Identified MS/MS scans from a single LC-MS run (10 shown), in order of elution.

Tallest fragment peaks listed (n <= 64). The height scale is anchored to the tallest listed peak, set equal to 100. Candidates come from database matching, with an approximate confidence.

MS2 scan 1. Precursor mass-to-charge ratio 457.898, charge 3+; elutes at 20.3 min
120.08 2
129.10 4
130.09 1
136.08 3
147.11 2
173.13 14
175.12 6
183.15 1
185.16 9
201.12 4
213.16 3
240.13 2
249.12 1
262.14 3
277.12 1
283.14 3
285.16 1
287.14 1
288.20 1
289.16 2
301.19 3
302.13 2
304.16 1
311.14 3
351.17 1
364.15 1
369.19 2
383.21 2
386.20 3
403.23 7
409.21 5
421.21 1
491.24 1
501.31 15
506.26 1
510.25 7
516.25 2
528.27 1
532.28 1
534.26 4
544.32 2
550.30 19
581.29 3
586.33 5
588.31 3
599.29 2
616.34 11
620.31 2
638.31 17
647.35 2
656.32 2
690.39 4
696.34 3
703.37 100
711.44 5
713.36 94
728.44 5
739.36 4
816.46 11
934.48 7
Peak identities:
- y1 +K, 147.11
- y2 +D, 262.14
- y3 +F, 409.21
- y4 +T, 510.25
- y5 +A, 581.29
- y6 +G, 638.31
- y7 +T, 739.36
- b4, 534.26
- y1-H2O, 129.10
- y1-NH3, 130.09
- y6-H2O, 620.31
- b2-H2O, 240.13
- b4-H2O, 516.25
- immonium F, 120.08
Call: EKFEVTGATFDK (high)
Modified residues: none
Bond coverage: 8 of 11
Species: Chlamydomonas reinhardtii
Measured neutral mass: 1370.672 Da
Probable co-eluting peptide: VISDVLGGR [z=2] - y1 175.12, b2 213.16, y3 289.16, y5 501.31, y6 616.34, y7 703.37, y8 816.46

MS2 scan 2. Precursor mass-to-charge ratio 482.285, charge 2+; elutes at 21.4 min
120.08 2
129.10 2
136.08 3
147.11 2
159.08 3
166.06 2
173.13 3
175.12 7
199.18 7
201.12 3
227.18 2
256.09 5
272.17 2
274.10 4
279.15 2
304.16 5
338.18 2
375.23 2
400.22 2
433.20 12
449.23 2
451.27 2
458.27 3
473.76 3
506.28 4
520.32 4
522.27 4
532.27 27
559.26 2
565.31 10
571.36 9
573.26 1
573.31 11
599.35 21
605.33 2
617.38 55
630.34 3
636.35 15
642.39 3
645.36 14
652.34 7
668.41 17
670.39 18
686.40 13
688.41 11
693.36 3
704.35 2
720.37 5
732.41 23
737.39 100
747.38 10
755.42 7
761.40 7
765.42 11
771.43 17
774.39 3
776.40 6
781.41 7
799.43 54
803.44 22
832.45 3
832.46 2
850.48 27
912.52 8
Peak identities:
- y1 +R, 175.12
- y2 +Y, 338.18
- y3 +I, 451.27
- y4 +N, 565.31
- y5 +A, 636.35
- y6 +T, 737.39
- y7 +L, 850.48
- b2 +IL, 227.18
- y6-NH3, 720.37
- y7-H2O, 832.46
- b7-H2O, 771.43
- a2, 199.18
- LTAN internal, 400.22
- immonium Y, 136.08
Call: ILTANIYR (very high)
Modified residues: none
Bond coverage: 7 of 7
Measured neutral mass: 962.555 Da

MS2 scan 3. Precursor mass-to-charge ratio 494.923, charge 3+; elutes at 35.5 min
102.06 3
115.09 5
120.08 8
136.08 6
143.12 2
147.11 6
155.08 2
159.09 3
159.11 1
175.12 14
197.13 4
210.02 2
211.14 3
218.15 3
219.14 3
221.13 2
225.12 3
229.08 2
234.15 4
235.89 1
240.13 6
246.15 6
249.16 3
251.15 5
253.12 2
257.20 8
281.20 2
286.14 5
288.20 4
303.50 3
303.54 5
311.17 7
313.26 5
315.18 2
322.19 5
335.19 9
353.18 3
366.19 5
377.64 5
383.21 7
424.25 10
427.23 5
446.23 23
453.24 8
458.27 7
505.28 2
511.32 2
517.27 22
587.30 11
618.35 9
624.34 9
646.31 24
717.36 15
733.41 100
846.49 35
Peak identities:
- y1 +R, 175.12
- y2 +A, 246.15
- y4 +AE, 446.23
- y5 +A, 517.27
- y6 +E, 646.31
- y7 +A, 717.36
- b3 +AAP, 240.13
- b4 +A, 311.17
- b6 +AA, 453.24
- a2, 115.09
- PAAAL internal, 424.25
- immonium E, 102.06
Call: AAPAAALAEAEAAEAR (very high)
Modified residues: none
Bond coverage: 9 of 15
Species: Chlamydomonas reinhardtii
Measured neutral mass: 1481.747 Da

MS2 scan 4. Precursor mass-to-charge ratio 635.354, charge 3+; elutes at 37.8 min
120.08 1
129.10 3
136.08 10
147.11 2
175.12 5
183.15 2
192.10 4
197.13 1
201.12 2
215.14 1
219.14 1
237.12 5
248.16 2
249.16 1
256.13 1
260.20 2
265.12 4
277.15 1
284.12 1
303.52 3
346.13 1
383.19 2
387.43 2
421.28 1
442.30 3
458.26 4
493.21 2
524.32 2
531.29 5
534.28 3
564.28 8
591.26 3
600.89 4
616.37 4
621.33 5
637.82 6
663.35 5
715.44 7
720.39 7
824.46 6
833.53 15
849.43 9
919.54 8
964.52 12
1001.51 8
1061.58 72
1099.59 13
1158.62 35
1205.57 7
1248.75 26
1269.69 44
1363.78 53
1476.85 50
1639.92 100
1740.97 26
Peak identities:
- y1 +R, 175.12
- y4 +VLH, 524.32
- y7 +PVL, 833.53
- y11, 1248.75
- y12 +D, 1363.78
- y13 +L, 1476.85
- y14 +Y, 1639.92
- y15 +T, 1740.97
- b2 +YT, 265.12
- y11-NH3 2+, 616.37
- a2, 237.12
- PV internal, 197.13
- YL-CO internal, 249.16
- YL internal, 277.15
- immonium Y, 136.08
Call: YTYLDTTGRPVLVLHR (very high)
Modified residues: none
Bond coverage: 8 of 15
Species: Chlamydomonas reinhardtii
Measured neutral mass: 1903.040 Da

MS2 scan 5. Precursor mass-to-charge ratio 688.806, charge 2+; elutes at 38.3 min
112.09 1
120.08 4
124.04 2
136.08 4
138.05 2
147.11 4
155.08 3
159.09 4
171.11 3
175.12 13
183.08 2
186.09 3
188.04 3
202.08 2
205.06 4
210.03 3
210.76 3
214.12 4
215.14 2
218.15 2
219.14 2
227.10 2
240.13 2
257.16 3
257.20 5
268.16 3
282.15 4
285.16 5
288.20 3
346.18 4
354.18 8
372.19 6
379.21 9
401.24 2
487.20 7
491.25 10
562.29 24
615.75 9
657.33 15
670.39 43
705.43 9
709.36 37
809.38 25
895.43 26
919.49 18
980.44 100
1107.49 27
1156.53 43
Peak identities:
- y1 +R, 175.12
- y4 +QST, 491.25
- y5 +A, 562.29
- y6 +F, 709.36
- y7 +W, 895.43
- b2 +GM[+15.9949], 205.06
- y3-NH3, 346.18
- immonium R-NH3, 112.09
- immonium F, 120.08
- immonium Y, 136.08
- immonium W, 159.09
Call: GM[+15.9949]YNWFAQSTR (very high)
Modified residues: oxidation on M2
Bond coverage: 6 of 10
Species: Chlamydomonas reinhardtii
Measured neutral mass: 1375.597 Da

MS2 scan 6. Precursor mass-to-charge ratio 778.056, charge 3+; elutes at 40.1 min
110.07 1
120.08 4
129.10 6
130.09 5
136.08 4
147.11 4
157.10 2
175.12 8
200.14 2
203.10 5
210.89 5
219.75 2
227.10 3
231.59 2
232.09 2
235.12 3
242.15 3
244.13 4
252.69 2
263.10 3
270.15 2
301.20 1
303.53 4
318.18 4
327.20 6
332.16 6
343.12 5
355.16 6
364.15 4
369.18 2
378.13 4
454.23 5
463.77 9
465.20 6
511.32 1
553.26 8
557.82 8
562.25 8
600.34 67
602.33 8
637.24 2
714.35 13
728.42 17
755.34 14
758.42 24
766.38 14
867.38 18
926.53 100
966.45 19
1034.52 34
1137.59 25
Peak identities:
- y1 +K, 147.11
- y5, 600.34
- y6 +K, 728.42
- y8 +PT, 926.53
- y8 2+, 463.77
- b2 +TT, 203.10
- b4 +FD, 465.20
- y1-H2O, 129.10
- y1-NH3, 130.09
- b3-H2O, 332.16
- PE internal, 227.10
- DK internal, 244.13
- FD internal, 263.10
- PTK internal, 327.20
- PEQ internal, 355.16
- DFD internal, 378.13
- PEQV internal, 454.23
- immonium F, 120.08
- immonium Y, 136.08
Call: TTFDFDKLYAGM[+15.9949]PTKPEQVK (high)
Modified residues: oxidation on M12
Bond coverage: 6 of 19
Species: Chlamydomonas reinhardtii
Measured neutral mass: 2331.146 Da

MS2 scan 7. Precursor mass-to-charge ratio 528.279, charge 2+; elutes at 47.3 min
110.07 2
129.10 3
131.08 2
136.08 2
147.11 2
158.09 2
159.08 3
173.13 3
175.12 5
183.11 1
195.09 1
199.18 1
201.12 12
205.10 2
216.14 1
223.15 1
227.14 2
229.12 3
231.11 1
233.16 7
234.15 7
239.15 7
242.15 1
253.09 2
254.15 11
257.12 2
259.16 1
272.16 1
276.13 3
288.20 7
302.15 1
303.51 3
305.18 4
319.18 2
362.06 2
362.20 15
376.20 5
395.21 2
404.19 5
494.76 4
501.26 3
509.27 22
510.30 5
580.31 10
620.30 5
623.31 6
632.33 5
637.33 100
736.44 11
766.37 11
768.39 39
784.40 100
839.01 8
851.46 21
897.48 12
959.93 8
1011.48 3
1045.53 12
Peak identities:
- y1 +K, 147.11
- y2 +S, 234.15
- y3 +A, 305.18
- y4 +G, 362.20
- y5 +F, 509.27
- y6 +A, 580.31
- y7 +G, 637.33
- y8 +F, 784.40
- y9 +L, 897.48
- b2 +AS, 159.08
- b3 +L, 272.16
- y1-H2O, 129.10
- y2-H2O, 216.14
- y7-NH3, 620.30
- b3-H2O, 254.15
- a2, 131.08
- SL-CO internal, 173.13
- SL-H2O internal, 183.11
- SL internal, 201.12
- FG internal, 205.10
- FGA internal, 276.13
Call: ASLFGAFGASK (very high)
Modified residues: none
Bond coverage: 9 of 10
Species: Chlamydomonas reinhardtii
Measured neutral mass: 1054.543 Da

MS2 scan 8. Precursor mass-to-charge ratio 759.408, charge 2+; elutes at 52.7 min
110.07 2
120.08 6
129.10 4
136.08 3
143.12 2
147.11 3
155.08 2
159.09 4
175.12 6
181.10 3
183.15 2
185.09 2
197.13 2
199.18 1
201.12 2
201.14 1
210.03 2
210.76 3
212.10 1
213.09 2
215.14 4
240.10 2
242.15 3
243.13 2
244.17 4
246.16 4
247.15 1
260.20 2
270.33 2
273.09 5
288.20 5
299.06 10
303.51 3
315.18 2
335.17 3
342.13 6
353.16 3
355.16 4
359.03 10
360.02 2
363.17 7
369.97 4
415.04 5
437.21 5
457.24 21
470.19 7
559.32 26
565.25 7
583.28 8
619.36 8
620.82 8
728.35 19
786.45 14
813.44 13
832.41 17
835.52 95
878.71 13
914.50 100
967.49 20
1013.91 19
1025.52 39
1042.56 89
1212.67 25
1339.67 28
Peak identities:
- y1 +R, 175.12
- y5, 559.32
- y7 +NL, 786.45
- y9 +GA, 914.50
- y10 +Q, 1042.56
- y12 +GI, 1212.67
- b4, 363.17
- PS internal, 185.09
- SL internal, 201.12
- IQ internal, 242.15
- immonium F, 120.08
Call: ASFGIQGANLPSLSR (very high)
Modified residues: none
Bond coverage: 7 of 14
Species: Chlamydomonas reinhardtii
Measured neutral mass: 1516.801 Da

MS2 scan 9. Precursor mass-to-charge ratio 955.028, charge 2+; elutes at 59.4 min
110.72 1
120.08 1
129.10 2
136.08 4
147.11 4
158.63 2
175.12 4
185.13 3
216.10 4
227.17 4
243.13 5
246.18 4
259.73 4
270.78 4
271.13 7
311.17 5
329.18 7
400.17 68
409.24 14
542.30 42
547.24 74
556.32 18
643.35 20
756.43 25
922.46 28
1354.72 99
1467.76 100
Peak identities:
- y1 +R, 175.12
- y5, 542.30
- y6 +T, 643.35
- y7 +L, 756.43
- y12, 1354.72
- b3 +GGT, 216.10
- b4 +L, 329.18
- b4-H2O, 311.17
Call: GGTLLIQNNELLTPVGNR (high)
Modified residues: none
Bond coverage: 7 of 17
Measured neutral mass: 1908.041 Da

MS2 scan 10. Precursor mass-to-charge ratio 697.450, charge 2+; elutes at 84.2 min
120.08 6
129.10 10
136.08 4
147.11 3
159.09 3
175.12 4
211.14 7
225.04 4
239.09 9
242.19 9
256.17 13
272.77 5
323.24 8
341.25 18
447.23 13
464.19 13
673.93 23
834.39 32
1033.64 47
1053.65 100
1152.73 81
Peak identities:
- y1 +K, 147.11
- y4 +WGG, 447.23
- y10, 1053.65
- b2 +IK, 242.19
- b3 +V, 341.25
- y1-H2O, 129.10
- b3-H2O, 323.24
- PL internal, 211.14
- immonium W, 159.09
Call: IKVPLILGIWGGK (high)
Modified residues: none
Bond coverage: 4 of 12
Measured neutral mass: 1392.885 Da

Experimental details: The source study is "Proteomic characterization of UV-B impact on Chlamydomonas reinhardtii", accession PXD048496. Origin (species): Chlamydomonas reinhardtii. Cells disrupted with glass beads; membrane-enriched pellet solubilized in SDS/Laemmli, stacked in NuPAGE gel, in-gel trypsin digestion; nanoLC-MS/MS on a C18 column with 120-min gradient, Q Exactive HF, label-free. Experimental condition: material: cells, membrane-enriched pellet; treatment: control (UV-B blocked); time: 16 h; medium: High Salt Medium. The peptides come from proteins digested with trypsin. Tandem mass spectra were obtained on Q Exactive HF.